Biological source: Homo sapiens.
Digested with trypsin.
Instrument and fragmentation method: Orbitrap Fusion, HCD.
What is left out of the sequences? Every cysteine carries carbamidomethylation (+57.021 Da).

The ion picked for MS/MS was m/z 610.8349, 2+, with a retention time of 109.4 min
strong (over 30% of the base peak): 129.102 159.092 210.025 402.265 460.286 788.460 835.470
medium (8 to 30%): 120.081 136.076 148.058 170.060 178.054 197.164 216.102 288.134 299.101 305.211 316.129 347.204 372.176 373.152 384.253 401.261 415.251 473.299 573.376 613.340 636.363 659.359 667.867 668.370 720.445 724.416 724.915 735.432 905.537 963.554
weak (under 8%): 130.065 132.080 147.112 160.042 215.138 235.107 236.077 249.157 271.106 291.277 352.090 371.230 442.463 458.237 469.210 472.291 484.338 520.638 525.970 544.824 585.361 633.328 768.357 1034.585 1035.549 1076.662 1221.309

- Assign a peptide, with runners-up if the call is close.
  WEGLVYAPPGK(+4.03) - 0.99

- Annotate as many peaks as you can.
  136.076 immonium Y, 159.092 immonium W, 288.134 a2, 305.211 y3, 316.129 b2, 373.152 b3, 384.253 y4-H2O, 402.265 y4, 473.299 y5, 636.363 y6, 735.432 y7, 905.537 y9, 1034.585 y10

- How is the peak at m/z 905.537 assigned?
  m/z 905.537, ion y9, the last 9 residues (GLVYAPPGK), charge 1+.

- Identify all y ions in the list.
  y3, y4, y5, y6, y7, y9 and y10.